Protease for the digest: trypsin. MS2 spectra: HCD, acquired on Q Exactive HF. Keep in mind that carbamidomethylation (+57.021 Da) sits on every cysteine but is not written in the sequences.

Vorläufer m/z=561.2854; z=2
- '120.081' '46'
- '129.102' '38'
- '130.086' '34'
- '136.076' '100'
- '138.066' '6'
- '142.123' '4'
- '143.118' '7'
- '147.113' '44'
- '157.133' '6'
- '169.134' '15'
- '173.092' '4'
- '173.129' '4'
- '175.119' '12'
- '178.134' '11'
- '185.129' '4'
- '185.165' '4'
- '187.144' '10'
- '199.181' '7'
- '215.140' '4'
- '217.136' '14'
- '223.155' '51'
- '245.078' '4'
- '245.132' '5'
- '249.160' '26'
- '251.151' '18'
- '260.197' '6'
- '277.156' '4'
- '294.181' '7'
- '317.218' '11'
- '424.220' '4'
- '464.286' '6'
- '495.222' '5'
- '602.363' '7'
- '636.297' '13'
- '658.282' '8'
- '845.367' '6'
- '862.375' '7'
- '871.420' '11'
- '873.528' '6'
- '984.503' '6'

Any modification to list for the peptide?
Nope.

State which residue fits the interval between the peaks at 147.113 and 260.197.
Observed difference: 113.084. Matching residue: leucine or isoleucine (L/I). Residue mass: 113.084.

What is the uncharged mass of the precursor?
It is 1120.556 Da, since (m/z − 1.00728) × 2 gives that value.

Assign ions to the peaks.
ion	m/z
y1 +K	147.113
y2 +I	260.197
y3 +G	317.218
y4 +F	464.286
y7 +DEY	871.420
y8 +I	984.503
b2 +HI	251.151
b4 +DE	495.222
b5 +Y	658.282
b7 +FG	862.375
y1-H2O	129.102
y1-NH3	130.086
a2	223.155
int. DE	245.078
imm F	120.081
imm Y	136.076

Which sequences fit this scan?
HIDEYFGIK
Estimated confidence: 99%

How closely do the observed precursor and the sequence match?
Calculation gives m/z 561.2849, hence an error of +0.8 ppm.

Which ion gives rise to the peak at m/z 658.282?
The peak at m/z 658.282 belongs to b5, i.e. the first 5 residues (HIDEY), charge 1+.